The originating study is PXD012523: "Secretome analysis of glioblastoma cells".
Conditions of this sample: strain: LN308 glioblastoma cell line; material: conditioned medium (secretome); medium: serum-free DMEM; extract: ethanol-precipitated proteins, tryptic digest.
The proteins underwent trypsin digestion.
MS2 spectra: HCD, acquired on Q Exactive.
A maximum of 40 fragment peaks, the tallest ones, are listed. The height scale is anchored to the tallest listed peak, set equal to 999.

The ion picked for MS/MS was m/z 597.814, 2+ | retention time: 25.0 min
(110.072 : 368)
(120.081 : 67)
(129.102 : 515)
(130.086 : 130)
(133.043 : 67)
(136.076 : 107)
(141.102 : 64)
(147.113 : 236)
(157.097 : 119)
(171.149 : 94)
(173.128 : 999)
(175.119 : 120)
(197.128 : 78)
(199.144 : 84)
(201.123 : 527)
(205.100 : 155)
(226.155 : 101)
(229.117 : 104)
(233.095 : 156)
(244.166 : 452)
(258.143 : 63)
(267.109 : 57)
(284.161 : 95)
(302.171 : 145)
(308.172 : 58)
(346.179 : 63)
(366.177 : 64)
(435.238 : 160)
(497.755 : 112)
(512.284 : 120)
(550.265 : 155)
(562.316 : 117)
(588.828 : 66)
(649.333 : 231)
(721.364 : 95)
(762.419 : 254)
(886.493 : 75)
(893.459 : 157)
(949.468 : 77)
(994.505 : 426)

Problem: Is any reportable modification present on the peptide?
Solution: Yes, this peptide carries carbamidomethylation on C8.

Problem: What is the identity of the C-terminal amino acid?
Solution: Lysine, K.

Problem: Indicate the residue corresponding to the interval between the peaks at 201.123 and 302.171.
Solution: Difference 101.048, in line with threonine (T) (residue mass 101.048).

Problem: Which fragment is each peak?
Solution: 147.113 [y1], 435.238 [y3], 550.265 [y4], 649.333 [y5], 762.419 [y6], 893.459 [y7], 994.505 [y8], 497.755 [y8^2+], 201.123 [b2], 302.171 [b3], 129.102 [y1-H2O], 130.086 [y1-NH3], 284.161 [b3-H2O], 173.128 [a2], 205.100 [int TM-CO], 233.095 [int TM], 346.179 [int TMI], 133.043 [Imm-C(cam)]

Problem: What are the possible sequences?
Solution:
1. TVTMIVDC(+57.02)KK - confident, 99%

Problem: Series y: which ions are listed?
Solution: y1, y3, y4, y5, y6, y7 and y8.

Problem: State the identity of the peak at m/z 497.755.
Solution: The m/z 497.755 peak is y8^2+, meaning the last 8 residues (TMIVDCKK), charge 2+.

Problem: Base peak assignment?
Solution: Peak at m/z 173.128, assigned a2: the first 2 residues (TV), charge 1+, minus CO.